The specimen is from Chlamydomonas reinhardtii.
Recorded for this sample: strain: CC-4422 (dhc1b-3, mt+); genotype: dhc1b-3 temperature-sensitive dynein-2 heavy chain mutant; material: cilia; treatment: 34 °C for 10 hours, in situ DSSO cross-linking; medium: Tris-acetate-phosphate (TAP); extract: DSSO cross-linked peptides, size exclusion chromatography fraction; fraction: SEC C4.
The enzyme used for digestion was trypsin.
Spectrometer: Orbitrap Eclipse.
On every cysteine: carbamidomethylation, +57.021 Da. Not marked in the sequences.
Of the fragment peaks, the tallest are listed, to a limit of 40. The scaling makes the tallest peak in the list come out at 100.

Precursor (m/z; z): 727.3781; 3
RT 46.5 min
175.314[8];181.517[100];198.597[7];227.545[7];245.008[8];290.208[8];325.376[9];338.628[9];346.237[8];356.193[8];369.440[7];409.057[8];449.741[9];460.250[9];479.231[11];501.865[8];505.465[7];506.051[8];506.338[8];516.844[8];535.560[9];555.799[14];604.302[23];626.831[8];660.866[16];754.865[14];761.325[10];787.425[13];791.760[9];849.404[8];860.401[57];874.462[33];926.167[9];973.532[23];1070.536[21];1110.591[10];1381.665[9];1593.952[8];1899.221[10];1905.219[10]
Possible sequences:
1. RAGAAGGGFDPLHVSDIVSPTR - 0.90
Chemical formula: C94H150N30O30
Matched intensity: 45%
Organism: Chlamydomonas reinhardtii
Residues the ladder does not order: R1-D10, I17-V18, S19-R22
Peak labels: {"b10": 860.401, "y8": 874.462, "y9": 973.532, "b13(2+)": 604.302, "b12": 1070.536, "y12(2+)": 660.866, "y10(2+)": 555.799, "b16(2+)": 754.865, "y7": 787.425, "b11(2+)": 479.231, "y10": 1110.591, "y4": 460.250, "y3-NH3": 356.193}